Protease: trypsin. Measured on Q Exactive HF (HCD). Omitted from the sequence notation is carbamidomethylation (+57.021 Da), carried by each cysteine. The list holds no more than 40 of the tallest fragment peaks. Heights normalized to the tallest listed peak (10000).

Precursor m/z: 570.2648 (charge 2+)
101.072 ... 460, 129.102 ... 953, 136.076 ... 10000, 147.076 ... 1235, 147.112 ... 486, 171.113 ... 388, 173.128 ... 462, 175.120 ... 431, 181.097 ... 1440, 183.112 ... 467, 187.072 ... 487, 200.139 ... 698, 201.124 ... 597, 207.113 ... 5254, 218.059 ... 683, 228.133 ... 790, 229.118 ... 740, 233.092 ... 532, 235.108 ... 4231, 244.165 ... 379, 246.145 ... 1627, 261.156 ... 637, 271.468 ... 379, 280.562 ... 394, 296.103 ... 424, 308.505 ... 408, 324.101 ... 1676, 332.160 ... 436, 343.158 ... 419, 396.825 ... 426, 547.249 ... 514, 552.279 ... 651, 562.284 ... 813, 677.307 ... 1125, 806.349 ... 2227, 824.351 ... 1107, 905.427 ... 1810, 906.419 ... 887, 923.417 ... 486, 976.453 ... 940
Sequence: YAVEDTEANK [0.99]
Modifications: none
Monoisotopic mass: 1138.5142 Da
Mass error: +0.7 ppm
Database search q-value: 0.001
Measured neutral mass: 1138.515 Da
Residues whose order the peaks leave open: T6-A8
Fragment ions: 129.102 = y(1)-H2O, 136.076 = imm(Y), 147.112 = y(1), 171.113 = int(AV), 201.124 = int(VE-CO), 207.113 = a(2), 229.118 = int(VE), 235.108 = b(2), 261.156 = y(2), 562.284 = y(5), 677.307 = y(6), 806.349 = y(7), 905.427 = y(8), 976.453 = y(9)